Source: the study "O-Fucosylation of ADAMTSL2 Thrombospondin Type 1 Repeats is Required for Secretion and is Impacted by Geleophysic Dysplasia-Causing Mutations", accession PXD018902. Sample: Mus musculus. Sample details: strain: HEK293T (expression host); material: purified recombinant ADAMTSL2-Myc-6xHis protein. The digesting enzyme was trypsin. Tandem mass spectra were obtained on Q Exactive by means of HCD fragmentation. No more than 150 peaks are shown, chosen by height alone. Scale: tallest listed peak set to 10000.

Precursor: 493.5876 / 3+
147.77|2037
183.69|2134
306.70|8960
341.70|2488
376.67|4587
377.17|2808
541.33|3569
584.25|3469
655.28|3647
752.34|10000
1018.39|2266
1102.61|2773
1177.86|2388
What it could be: {"ARKQGVSPADMYR": 0.90}
Monoisotopic mass: 1477.7460 Da; Precursor error: -3.4 ppm; Bond coverage: 4 of 12; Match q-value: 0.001; Protein: ADAMTS-like protein 2 (Adamtsl2, Q7TSK7); Residues: 561-573; Protein's organism: Mus musculus; Order not fixed by the main ion series: A1-G5, V6-S7, D10-R13
Assigned peaks:
| m/z | ion |
|---|---|
| 376.67 | y6^2 |
| 377.17 | y6^2 13C |
| 541.33 | b5 |
| 584.25 | y4 |
| 655.28 | y5 |
| 752.34 | y6 |